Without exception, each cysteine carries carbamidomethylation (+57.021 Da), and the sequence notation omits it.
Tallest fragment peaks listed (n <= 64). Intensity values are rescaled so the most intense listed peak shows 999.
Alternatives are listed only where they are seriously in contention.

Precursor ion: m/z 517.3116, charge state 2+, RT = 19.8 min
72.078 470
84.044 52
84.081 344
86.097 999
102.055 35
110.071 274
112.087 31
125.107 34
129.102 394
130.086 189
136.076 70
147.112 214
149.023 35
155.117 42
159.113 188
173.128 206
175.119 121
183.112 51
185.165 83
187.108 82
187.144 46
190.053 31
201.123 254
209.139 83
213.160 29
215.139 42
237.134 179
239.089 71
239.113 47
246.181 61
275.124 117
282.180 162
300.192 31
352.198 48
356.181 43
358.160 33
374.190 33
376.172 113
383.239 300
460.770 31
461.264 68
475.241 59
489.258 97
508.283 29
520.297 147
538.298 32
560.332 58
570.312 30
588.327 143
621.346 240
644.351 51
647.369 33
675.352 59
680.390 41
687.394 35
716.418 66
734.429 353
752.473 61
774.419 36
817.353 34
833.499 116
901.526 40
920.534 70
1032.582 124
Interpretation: LSVLTHHVK (confidence 99%)
Modified residues: none
Calculated mass: 1032.6080 Da
Intensity explained: 75%
Backbone bonds with an ion: 8 of 8
Precursor neutral mass: 1032.609 Da
Order taken from the database: none
Ions assigned: 84.081: immonium K-NH3, 86.097: immonium L/I, 110.071: immonium H, 129.102: y1-H2O, 130.086: y1-NH3, 147.112: y1, 159.113: int(SV-CO), 173.128: a2, 183.112: b2-H2O, 185.165: int(VL-CO), 187.108: int(SV), 187.144: int(LT-CO), 201.123: b2, 209.139: int(HV-CO), 213.160: int(VL), 215.139: int(LT), 237.134: int(HV), 239.113: int(TH), 246.181: y2, 275.124: int(HH), 282.180: b3-H2O, 300.192: b3, 352.198: int(LTH), 358.160: int(THH-H2O), 376.172: int(THH), 383.239: y3, 460.770: y8(2+), 475.241: int(THHV), 489.258: int(LTHH), 520.297: y4, 621.346: y5, 716.418: y6-H2O, 734.429: y6, 833.499: y7, 920.534: y8

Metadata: Species: Schistosoma mansoni. Sample conditions: material: male head; time: adult, 45 days after mouse infection; sex: male. Proteins were subjected to digestion with trypsin.